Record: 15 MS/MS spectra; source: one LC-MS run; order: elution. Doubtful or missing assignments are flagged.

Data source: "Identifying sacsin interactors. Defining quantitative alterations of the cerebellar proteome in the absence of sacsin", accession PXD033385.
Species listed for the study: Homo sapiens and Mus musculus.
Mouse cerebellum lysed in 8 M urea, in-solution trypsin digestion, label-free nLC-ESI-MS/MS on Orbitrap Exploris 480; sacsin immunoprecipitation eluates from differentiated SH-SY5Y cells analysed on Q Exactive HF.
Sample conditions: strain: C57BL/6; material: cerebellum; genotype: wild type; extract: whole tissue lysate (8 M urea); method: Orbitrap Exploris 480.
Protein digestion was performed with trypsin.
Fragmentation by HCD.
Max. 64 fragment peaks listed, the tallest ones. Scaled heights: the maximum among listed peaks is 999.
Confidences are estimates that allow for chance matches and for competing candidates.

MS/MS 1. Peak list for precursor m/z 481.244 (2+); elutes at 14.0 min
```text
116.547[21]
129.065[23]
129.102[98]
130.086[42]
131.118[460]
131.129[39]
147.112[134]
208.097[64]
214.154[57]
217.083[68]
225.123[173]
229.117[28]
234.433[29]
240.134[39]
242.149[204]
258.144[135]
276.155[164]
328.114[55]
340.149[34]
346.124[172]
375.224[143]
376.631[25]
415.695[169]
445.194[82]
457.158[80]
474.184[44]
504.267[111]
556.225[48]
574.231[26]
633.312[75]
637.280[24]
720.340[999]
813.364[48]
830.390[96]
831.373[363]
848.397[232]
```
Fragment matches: {"y1": 147.11, "y2": 276.16, "y3": 375.22, "y4": 504.27, "y5": 633.31, "y6": 720.34, "y7": 848.40, "b2": 242.15, "y1-H2O": 129.10, "y1-NH3": 130.09, "y2-H2O": 258.14, "y7-H2O": 830.39, "y7-NH3": 831.37, "y7-H2O^2": 415.70, "b2-NH3": 225.12, "a2": 214.15, "SE internal": 217.08, "EV internal": 229.12, "SEE-H2O internal": 328.11, "SEE internal": 346.12, "SEEV internal": 445.19, "QSEE internal": 474.18}
Candidate peptides:
1. LQSEEVEK: 99%
Taxon: Mus musculus | Residues whose order the peaks leave open: none

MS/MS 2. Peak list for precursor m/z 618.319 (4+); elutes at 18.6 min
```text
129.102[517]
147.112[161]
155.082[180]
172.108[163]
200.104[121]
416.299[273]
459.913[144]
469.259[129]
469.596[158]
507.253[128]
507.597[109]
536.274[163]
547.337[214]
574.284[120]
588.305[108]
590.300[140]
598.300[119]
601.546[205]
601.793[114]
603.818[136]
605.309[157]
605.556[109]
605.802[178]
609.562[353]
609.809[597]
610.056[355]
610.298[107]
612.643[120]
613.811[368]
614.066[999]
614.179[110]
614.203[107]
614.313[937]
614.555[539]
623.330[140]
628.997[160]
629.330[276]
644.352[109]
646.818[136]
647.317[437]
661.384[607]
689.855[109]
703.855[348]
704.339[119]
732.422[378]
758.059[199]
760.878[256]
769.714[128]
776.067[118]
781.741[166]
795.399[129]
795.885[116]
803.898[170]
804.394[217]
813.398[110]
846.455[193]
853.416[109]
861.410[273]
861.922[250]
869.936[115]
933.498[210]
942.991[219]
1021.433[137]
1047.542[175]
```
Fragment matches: {"y1": 147.11, "y3": 416.30, "y4": 547.34, "y5": 661.38, "y6": 732.42, "y7": 846.46, "y8": 933.50, "y9": 1047.54, "y16^2": 942.99, "y16^3": 629.00, "b2": 200.10, "b15^2": 869.94, "y1-H2O": 129.10, "y5-NH3": 644.35, "y11-NH3^2": 629.33, "b10-NH3^2": 590.30, "b11-H2O^2": 646.82, "b11-NH3^2": 647.32, "b12-NH3^2": 703.86, "b13-NH3^2": 760.88, "b14-H2O^2": 803.90, "b14-NH3^2": 804.39, "b15-NH3^2": 861.41, "a2": 172.11, "prec-H2O^4": 613.81, "prec-NH3^4": 614.07, "prec-NH3^4 isotope": 614.31}
Candidate peptides:
1. QAEEKPQRTQNINSNANMLRK: 99%
Taxon: Mus musculus | Residues whose order the peaks leave open: Q1-A2, E3-K5, P6-I12, L19-R20

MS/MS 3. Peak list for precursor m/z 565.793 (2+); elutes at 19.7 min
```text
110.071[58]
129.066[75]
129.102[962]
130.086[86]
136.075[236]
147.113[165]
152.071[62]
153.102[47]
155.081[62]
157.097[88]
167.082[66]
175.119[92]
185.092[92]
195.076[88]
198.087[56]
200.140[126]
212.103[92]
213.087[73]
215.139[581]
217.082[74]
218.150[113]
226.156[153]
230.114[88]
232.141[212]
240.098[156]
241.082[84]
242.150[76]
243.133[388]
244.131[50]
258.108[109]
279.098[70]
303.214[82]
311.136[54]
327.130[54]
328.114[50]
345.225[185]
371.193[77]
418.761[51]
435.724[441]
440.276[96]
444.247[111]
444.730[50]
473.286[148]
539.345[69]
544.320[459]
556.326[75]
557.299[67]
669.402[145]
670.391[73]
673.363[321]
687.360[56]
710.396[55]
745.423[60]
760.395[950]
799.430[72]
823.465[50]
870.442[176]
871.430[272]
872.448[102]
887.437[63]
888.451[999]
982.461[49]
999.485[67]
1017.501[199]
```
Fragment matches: {"y1": 175.12, "y2": 232.14, "y3": 345.23, "y4": 473.29, "y5": 544.32, "y6": 673.36, "y7": 760.40, "y8": 888.45, "y8^2": 444.73, "y9": 1017.50, "b2": 243.13, "b3": 371.19, "y8-H2O": 870.44, "y8-NH3": 871.43, "y8-H2O^2": 435.72, "y9-H2O": 999.49, "a2": 215.14, "SE internal": 217.08, "EQ-CO internal": 230.11, "EQ-H2O internal": 240.10, "QL internal": 242.15, "EQ internal": 258.11}
Candidate peptides:
1. LEQSEAQLGR: 99%
Residues whose order the peaks leave open: none

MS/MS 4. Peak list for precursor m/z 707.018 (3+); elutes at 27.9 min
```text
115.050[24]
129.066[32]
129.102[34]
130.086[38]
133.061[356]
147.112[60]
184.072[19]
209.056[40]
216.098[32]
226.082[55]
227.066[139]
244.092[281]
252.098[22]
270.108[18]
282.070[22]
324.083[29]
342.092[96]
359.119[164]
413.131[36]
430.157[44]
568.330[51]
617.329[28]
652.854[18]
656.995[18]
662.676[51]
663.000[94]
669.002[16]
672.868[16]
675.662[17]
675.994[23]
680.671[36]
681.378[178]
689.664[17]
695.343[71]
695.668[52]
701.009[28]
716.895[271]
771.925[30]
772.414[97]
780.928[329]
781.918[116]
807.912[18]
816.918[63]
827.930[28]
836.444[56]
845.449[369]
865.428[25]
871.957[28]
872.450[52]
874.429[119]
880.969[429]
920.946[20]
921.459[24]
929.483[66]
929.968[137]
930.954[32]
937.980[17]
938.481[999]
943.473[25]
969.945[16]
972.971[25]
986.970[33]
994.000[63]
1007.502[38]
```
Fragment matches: {"y1": 147.11, "y9^2": 568.33, "y11^2": 681.38, "y12^2": 716.90, "y13^2": 780.93, "y14^2": 845.45, "y15^2": 880.97, "y16^2": 938.48, "b2": 244.09, "b3": 359.12, "b4": 430.16, "b17^2": 986.97, "y1-H2O": 129.10, "y1-NH3": 130.09, "y11-NH3^2": 672.87, "y13-H2O^2": 771.93, "y13-NH3^2": 772.41, "y14-H2O^2": 836.44, "y15-H2O^2": 871.96, "y15-NH3^2": 872.45, "y16-H2O^2": 929.48, "y16-NH3^2": 929.97, "y17-NH3^2": 994.00, "b2-H2O": 226.08, "b2-NH3": 227.07, "b3-NH3": 342.09, "b4-NH3": 413.13, "a2": 216.10, "prec-H2O^3": 701.01}
Candidate peptides:
1. DQDAEQAPEYRGRTELLK: 90%
Taxon: Mus musculus | Residues whose order the peaks leave open: D1-Q2, P8-E9, Y10-L17

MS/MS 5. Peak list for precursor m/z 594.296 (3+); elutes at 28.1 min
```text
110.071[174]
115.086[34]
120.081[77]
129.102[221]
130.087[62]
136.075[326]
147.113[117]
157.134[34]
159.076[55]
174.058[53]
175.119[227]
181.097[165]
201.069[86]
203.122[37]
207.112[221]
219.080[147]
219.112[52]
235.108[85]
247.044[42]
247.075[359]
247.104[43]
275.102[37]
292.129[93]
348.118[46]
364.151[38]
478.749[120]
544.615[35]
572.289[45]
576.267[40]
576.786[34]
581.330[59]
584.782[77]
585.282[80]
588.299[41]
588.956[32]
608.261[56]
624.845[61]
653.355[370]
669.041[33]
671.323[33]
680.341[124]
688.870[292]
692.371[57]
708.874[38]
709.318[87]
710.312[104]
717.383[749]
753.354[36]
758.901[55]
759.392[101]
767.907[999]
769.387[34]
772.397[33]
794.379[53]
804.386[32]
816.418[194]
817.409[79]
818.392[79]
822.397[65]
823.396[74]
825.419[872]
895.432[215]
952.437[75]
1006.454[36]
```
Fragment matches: {"y1": 175.12, "y11^2": 581.33, "y12^2": 624.85, "y13^2": 653.36, "y14^2": 688.87, "y15^2": 717.38, "y16^2": 767.91, "y17^2": 825.42, "b2": 247.08, "b3": 348.12, "y15-NH3^2": 708.87, "y16-H2O^2": 758.90, "y16-NH3^2": 759.39, "y17-H2O^2": 816.42, "a2": 219.08, "prec-H2O^3": 588.30, "TG internal": 159.08, "AF internal": 219.11, "imm F": 120.08}
Candidate peptides:
1. MDTGAGSIREAGGAFGKR: 99%
Taxon: Mus musculus | Residues whose order the peaks leave open: I8-K17

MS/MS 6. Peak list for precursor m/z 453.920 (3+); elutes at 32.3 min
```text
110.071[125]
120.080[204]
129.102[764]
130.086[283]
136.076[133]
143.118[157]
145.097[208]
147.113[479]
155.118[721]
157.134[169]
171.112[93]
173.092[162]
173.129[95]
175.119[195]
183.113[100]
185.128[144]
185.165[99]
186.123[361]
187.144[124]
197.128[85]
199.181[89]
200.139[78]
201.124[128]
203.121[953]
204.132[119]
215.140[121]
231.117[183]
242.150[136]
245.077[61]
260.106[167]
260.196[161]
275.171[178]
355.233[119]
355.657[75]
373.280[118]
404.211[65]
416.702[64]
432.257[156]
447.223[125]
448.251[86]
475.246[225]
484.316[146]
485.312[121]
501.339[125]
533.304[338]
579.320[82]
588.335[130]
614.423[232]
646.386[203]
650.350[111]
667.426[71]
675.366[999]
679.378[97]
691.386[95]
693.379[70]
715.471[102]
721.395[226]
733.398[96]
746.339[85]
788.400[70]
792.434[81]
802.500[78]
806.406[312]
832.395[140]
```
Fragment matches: {"y1": 147.11, "y2": 260.20, "y3": 373.28, "y3^2": 187.14, "y4": 501.34, "y5": 614.42, "y6": 715.47, "y7": 802.50, "b2": 186.12, "y1-H2O": 129.10, "y1-NH3": 130.09, "y4-NH3": 484.32}
Candidate peptides:
1. GKDEQSTLQLLK: 99%
Residues whose order the peaks leave open: G1-K2, D3-Q5

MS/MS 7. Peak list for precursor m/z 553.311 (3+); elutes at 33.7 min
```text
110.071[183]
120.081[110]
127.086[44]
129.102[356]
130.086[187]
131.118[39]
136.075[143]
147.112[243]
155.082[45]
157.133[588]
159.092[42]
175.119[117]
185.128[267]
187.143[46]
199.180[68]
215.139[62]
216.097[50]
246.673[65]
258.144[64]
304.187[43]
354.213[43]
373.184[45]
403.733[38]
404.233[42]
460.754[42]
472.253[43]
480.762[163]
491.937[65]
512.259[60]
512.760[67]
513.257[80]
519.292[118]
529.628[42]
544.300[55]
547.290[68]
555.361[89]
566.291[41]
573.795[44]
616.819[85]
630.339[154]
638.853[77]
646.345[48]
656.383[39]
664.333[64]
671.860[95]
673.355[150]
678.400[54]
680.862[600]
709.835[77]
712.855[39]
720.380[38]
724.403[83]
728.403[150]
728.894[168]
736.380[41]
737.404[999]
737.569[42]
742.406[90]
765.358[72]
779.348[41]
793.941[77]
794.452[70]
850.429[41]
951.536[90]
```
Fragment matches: {"y1": 147.11, "y8^2": 480.76, "y10^2": 573.80, "y11^2": 630.34, "y12^2": 680.86, "y13^2": 737.40, "y13^3": 491.94, "y14^2": 793.94, "y14^3": 529.63, "b2": 185.13, "y1-H2O": 129.10, "y1-NH3": 130.09, "y8-NH3^2": 472.25, "y12-H2O^2": 671.86, "y13-H2O^2": 728.40, "y13-NH3^2": 728.89, "a2": 157.13, "LT-CO internal": 187.14, "LT internal": 215.14}
Candidate peptides:
1. ALLTLADGRRDESLK: 99%
Residues whose order the peaks leave open: A6-D7, G8-L14

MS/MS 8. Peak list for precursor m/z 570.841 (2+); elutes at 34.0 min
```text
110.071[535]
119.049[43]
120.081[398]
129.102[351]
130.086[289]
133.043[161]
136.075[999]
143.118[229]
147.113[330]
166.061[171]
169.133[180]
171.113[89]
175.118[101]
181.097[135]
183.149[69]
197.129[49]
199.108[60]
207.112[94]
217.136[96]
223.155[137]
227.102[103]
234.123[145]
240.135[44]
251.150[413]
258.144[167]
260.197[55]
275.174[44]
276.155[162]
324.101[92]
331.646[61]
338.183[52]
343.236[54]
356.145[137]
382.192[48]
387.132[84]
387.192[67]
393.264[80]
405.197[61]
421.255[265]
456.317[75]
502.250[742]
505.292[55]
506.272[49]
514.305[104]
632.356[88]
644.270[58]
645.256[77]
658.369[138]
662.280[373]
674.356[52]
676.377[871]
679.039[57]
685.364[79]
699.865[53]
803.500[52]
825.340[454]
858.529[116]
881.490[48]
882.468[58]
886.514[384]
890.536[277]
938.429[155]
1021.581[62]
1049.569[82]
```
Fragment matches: {"y1": 147.11, "y2": 260.20, "y4": 456.32, "y7": 803.50, "y8": 890.54, "y9^2": 514.31, "b2": 251.15, "b3": 338.18, "b6": 685.36, "b8": 881.49, "y1-H2O": 129.10, "y1-NH3": 130.09, "y9-H2O^2": 505.29, "a2": 223.16, "imm H": 110.07, "imm Y": 136.08}
Candidate peptides:
1. LHSLYAPVIK: 99%
Taxon: Mus musculus | Residues whose order the peaks leave open: L4-A6, P7-V8
Further peaks fit a co-eluting peptide: AVLHPTGPLYC(cam)PEEK (3+, m/z 570.96): b2 171.11, y2 276.16, y3 405.20, b4 421.26, y4 502.25, y5 662.28, b7 676.38, y6 825.34, b9 886.51, y7 938.43

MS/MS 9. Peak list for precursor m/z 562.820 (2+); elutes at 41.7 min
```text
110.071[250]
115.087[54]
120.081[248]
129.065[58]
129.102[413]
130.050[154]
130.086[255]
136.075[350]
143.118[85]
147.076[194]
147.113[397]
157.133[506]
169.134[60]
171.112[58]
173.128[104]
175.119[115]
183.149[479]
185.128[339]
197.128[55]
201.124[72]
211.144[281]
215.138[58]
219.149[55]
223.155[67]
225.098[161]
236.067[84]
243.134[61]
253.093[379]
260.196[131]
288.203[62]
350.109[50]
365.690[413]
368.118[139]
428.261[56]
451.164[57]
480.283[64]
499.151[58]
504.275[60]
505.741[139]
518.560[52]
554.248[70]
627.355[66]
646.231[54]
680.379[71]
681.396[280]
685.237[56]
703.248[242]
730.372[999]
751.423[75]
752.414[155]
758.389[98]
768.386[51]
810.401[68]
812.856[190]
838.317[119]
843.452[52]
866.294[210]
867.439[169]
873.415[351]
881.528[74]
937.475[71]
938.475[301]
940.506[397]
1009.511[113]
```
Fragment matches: {"y1": 175.12, "y4": 504.28, "y6": 730.37, "y6^2": 365.69, "y7": 843.45, "y8": 940.51, "b2": 185.13, "a2": 157.13}
Candidate peptides:
1. AIPLPEEVTR: 98%
Taxon: Mus musculus | Residues whose order the peaks leave open: A1-I2, P5-E6, E7-T9
Further peaks fit a co-eluting peptide: DHDMFGYIK (2+, m/z 563.25): y1 147.11, b2 253.09, y2 260.20, b3 368.12, y4 480.28, b5 646.23, b6 703.25, y6 758.39, y7 873.42

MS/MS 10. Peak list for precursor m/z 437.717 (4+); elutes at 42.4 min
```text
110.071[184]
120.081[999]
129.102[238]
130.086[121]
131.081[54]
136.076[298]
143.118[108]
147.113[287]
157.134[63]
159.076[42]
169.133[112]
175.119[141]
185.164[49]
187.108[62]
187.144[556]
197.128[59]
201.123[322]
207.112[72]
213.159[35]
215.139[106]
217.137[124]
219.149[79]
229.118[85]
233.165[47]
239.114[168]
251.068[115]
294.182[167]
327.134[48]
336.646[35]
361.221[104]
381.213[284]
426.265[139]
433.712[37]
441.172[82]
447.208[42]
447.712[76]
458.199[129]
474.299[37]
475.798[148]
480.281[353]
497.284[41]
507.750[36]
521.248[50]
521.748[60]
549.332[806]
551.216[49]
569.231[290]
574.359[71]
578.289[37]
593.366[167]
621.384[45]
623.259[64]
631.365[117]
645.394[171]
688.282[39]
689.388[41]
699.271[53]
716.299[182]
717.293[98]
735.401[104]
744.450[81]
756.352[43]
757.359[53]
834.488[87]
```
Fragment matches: {"y1": 175.12, "y3": 361.22, "y4": 474.30, "y7": 735.40, "b2": 159.08, "a2": 131.08, "imm Y": 136.08}
Candidate peptides:
1. SAYSSYSAPVSSSLSVR: 90%
Residues whose order the peaks leave open: S1-A2, Y3-V10, S15-V16
Further peaks fit a co-eluting peptide: THSDQFLVSFK (3+, m/z 436.89): y1 147.11, b2 239.11, y2 294.18, y3 381.21, b4 441.17, y4 480.28, b5 569.23, y5 593.37, b6 716.30

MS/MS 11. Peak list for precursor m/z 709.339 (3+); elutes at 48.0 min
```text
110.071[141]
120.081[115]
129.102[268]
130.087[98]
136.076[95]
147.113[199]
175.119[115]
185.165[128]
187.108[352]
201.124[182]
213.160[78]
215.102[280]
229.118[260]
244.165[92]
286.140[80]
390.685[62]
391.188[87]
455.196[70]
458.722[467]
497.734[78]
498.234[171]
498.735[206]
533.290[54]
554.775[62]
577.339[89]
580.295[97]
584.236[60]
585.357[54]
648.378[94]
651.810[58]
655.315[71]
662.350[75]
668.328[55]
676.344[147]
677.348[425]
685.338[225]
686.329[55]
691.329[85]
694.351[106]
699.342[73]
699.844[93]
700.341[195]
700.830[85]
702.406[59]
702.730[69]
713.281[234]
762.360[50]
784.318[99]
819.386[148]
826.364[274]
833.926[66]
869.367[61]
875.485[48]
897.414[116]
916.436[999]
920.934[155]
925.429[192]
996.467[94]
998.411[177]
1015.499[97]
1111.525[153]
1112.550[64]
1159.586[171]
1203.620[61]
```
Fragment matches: {"y1": 147.11, "y2": 244.17, "y5": 533.29, "y7": 762.36, "y8": 819.39, "y9": 916.44, "y9^2": 458.72, "y10": 1015.50, "y17^2": 920.93, "b2": 215.10, "b3": 286.14, "b8": 869.37, "b9": 998.41, "y1-H2O": 129.10, "y1-NH3": 130.09, "a2": 187.11, "PPME internal": 455.20, "PPMEE internal": 584.24, "PPMEEE internal": 713.28}
Candidate peptides:
1. DVAPPMEEEIVPGNDTTSPK: 99%
Taxon: Mus musculus | Residues whose order the peaks leave open: D1-V2, P4-E8, N14-D15, T16-S18

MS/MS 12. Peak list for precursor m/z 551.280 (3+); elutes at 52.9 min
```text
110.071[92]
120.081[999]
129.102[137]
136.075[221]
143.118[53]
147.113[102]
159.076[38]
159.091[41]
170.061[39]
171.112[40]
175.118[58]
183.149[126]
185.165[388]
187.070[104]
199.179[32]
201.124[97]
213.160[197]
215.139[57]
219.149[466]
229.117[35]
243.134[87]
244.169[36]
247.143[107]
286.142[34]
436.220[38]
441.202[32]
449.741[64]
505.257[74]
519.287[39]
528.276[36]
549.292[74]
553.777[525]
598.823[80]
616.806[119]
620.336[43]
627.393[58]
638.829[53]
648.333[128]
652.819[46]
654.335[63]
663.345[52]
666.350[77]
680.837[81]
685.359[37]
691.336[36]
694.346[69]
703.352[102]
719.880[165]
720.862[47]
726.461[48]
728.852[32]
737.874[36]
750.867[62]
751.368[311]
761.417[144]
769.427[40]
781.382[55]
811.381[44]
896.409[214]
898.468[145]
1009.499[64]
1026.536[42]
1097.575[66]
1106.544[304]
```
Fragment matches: {"y1": 175.12, "b2": 215.14, "b9": 1009.50, "b9^2": 505.26, "b10": 1106.54, "b10^2": 553.78, "b5-H2O": 528.28, "imm H": 110.07, "imm F": 120.08}
Candidate peptides:
1. TLTTETHPQPHFSR: 50%
Further peaks fit a co-eluting peptide: LVLEVAQHLGESTVR (3+, m/z 550.98): b2 213.16, y6 648.33, y7 761.42, y9 1026.54, y10 1097.58

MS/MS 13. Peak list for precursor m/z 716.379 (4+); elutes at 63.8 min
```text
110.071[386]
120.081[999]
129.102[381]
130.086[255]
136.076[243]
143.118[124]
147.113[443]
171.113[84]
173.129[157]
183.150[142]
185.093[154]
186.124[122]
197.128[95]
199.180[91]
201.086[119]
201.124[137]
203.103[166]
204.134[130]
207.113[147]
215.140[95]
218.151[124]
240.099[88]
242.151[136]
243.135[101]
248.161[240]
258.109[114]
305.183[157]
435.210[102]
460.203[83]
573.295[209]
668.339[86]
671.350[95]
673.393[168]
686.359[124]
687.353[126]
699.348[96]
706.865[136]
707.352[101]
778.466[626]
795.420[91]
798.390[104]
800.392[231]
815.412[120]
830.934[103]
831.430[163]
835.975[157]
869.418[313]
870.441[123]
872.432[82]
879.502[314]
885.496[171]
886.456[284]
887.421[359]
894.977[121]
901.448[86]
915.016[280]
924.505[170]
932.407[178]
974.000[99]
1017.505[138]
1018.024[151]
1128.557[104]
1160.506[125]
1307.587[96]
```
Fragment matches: {"y1": 147.11, "y2": 248.16, "y12^2": 673.39, "y14^2": 778.47, "y15^2": 835.98, "y16^2": 879.50, "y17^2": 915.02, "b6": 671.35, "b7": 800.39, "b8": 887.42, "b12": 1307.59, "y1-H2O": 129.10, "y1-NH3": 130.09, "b8-H2O": 869.42, "b8-H2O^2": 435.21, "a2": 186.12, "VA-CO internal": 143.12, "VA internal": 171.11, "PV internal": 197.13, "EA internal": 201.09, "AVA internal": 242.15, "imm F": 120.08, "imm Y": 136.08}
Candidate peptides:
1. NVREATESFASDPILYRPVAVALDTK: 90%
Taxon: Mus musculus | Residues whose order the peaks leave open: N1-T6, P13-I14, L15-D24

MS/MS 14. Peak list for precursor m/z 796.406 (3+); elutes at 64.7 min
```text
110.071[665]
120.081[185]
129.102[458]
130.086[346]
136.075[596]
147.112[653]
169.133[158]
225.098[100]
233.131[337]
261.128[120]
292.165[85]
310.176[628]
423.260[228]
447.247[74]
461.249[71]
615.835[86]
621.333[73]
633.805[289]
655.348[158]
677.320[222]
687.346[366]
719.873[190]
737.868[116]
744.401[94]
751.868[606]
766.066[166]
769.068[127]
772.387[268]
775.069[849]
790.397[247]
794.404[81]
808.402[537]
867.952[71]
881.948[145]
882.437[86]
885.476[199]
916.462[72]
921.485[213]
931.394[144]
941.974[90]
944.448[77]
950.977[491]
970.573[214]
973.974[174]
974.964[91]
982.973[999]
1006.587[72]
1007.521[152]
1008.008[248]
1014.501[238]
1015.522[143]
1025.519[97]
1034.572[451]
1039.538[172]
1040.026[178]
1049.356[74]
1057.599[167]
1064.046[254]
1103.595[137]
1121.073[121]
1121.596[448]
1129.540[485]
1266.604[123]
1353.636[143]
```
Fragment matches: {"y1": 147.11, "y2": 310.18, "y3": 423.26, "y6": 772.39, "y7": 885.48, "y8": 1014.50, "y9": 1129.54, "y10": 1266.60, "y10^2": 633.81, "y11": 1353.64, "y11^2": 677.32, "y13^2": 790.40, "y17^2": 1064.05, "b2": 261.13, "b6": 808.40, "b7": 921.49, "b7^2": 461.25, "b8": 1034.57, "b9": 1121.60, "b11^2": 687.35, "b12^2": 751.87, "b14^2": 881.95, "b16^2": 982.97, "y1-H2O": 129.10, "y1-NH3": 130.09, "y2-H2O": 292.17, "b6-CH4SO": 744.40, "b8-CH4SO": 970.57, "b9-CH4SO": 1057.60, "b9-H2O": 1103.60, "b15-H2O^2": 916.46, "b16-H2O^2": 973.97, "a2": 233.13, "prec-CH4SO^3": 775.07, "SH internal": 225.10, "imm H": 110.07, "imm F": 120.08, "imm Y": 136.08}
Candidate peptides:
1. M(ox)IIYRDLISHDELFSDIYK: 99%
Taxon: Mus musculus | Residues whose order the peaks leave open: M1-I2, I3-D6, S15-D16

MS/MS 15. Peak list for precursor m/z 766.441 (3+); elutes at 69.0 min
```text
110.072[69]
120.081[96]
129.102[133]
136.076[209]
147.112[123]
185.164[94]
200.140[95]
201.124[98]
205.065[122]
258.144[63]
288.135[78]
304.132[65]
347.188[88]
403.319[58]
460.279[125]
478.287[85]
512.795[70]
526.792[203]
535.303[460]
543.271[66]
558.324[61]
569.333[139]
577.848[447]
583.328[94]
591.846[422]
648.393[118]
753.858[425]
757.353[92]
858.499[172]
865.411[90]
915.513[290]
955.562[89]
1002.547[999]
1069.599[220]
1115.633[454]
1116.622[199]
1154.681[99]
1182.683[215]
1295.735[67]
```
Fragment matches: {"y1": 147.11, "y3": 347.19, "y4": 460.28, "y8": 858.50, "y9": 915.51, "y10": 1002.55, "y11": 1115.63, "y11^2": 558.32, "b8": 955.56, "b8^2": 478.29, "b9": 1069.60, "b9^2": 535.30, "b10": 1182.68, "b10^2": 591.85, "b11^2": 648.39, "y1-H2O": 129.10, "y2-H2O": 258.14, "b9-NH3^2": 526.79, "b10-NH3^2": 583.33, "LS internal": 201.12}
Candidate peptides:
1. LRKLELSDNIISGGLEVLAEK: 90%
Residues whose order the peaks leave open: L1-D8, G14-V17, A19-E20